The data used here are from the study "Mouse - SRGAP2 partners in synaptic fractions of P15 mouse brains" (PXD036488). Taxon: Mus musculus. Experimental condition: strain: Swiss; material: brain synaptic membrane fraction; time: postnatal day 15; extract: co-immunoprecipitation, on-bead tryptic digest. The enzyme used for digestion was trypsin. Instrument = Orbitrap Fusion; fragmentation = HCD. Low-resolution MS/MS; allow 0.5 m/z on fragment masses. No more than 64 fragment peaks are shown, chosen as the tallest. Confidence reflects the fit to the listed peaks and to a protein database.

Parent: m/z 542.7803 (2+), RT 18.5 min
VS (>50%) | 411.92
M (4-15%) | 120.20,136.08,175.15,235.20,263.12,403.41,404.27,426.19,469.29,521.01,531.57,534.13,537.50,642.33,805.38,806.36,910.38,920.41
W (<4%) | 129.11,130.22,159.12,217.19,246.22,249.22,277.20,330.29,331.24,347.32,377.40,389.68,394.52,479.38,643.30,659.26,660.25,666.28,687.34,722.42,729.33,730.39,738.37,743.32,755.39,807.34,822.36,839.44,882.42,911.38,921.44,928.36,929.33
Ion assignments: immonium Y at 136.08; y1 at 175.15; a2 at 235.20; b2 at 263.12; y3 at 347.32; y7++ at 411.92; b3 at 426.19; y8++ at 469.29; precursor-H2O++ at 534.13; y6-NH3 at 642.33; y6-NH3 13C at 643.30; y7-NH3 at 805.38; y7-NH3 13C at 806.36; a8 at 882.42; b8 at 910.38; b8 13C at 911.38; y8-NH3 at 920.41; y8-NH3 13C at 921.44
ID: FDYVGRTAR (secure, 99%)
Modified residues: none
Calculated mass: 1083.5461 Da
Error: -0.1 ppm
Matched intensity: 69%
Measured neutral mass: 1083.546 Da
Residues the ladder does not order: V4-R6, T7-A8